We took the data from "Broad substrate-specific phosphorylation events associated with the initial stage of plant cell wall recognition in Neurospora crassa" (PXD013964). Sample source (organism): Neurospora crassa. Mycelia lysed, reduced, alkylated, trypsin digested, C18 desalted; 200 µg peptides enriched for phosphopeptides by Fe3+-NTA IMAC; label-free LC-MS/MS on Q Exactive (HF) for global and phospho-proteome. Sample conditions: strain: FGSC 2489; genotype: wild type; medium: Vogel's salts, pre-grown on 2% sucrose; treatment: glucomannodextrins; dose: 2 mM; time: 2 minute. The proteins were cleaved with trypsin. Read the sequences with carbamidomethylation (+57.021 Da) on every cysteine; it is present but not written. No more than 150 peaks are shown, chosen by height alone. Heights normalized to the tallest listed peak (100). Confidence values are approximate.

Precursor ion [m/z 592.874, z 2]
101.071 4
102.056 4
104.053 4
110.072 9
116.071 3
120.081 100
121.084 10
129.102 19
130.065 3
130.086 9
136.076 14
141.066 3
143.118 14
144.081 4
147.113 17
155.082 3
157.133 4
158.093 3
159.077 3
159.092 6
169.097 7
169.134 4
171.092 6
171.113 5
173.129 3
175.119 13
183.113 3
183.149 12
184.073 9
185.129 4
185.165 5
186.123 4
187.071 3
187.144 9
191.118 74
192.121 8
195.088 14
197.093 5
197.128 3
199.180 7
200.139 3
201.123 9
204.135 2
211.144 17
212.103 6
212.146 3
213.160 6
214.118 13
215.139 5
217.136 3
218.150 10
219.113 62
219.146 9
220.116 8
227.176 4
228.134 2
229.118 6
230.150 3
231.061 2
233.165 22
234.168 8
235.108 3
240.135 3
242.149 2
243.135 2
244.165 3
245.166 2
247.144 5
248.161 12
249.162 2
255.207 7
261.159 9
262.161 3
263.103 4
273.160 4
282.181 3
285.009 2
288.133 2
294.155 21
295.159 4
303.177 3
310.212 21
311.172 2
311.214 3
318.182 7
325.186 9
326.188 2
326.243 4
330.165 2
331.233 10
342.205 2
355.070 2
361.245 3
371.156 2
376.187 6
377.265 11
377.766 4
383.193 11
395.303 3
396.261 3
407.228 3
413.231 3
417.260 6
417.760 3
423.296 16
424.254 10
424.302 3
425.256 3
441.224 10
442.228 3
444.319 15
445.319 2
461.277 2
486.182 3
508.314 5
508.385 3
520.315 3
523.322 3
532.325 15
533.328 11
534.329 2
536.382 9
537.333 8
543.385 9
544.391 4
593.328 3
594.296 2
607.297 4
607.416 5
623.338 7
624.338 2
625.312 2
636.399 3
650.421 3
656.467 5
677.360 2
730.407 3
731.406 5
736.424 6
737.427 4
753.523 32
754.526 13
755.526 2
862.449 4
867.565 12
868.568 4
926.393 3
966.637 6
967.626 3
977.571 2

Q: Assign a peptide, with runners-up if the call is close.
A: AFVNPLVLLAK, very high, 99%

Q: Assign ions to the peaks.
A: {"120.081": "F immonium", "191.118": "a2", "219.113": "b2", "753.523": "y7", "310.212": "PLV internal", "129.102": "y1-18", "211.144": "PL internal", "147.113": "y1", "423.296": "PLVL internal", "444.319": "y4", "754.526": "y7 isotope", "214.118": "VN internal", "183.149": "PL-28 internal", "867.565": "y8", "377.265": "y7^2", "331.233": "y3", "424.254": "VNPL internal", "121.084": "F immonium isotope", "218.150": "y2", "201.123": "y2-17", "543.385": "y5", "130.086": "y1-17", "325.186": "NPL internal", "536.382": "PLVLL internal", "220.116": "b2 isotope", "192.121": "a2 isotope", "199.180": "LL-28 internal", "318.182": "b3", "212.103": "NP internal", "213.160": "LV internal", "966.637": "y9", "656.467": "y6", "607.416": "PLVLLA internal", "247.144": "FV internal", "185.165": "LV-28 internal", "185.129": "LA internal", "868.568": "y8 isotope", "377.766": "y7^2 isotope", "186.123": "VN-28 internal", "326.243": "LVL internal", "227.176": "LL internal", "544.391": "y5 isotope", "157.133": "LA-28 internal", "311.214": "PLV internal isotope", "200.139": "y2-18", "425.256": "VNPL internal isotope", "212.146": "PL internal isotope", "424.302": "PLVL internal isotope", "755.526": "y7 2nd isotope", "326.188": "NPL internal isotope", "311.172": "VNP internal", "445.319": "y4 isotope"}

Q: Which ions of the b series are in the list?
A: b2 and b3.

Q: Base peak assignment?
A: At m/z 120.081: F immonium, corresponding to the immonium ion of phenylalanine.

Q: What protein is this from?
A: ARM repeat-containing protein (NCU00770, Q7SFV9), residues 834 to 844.

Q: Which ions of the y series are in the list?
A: y1, y2, y3, y4, y5, y6, y7, y8 and y9.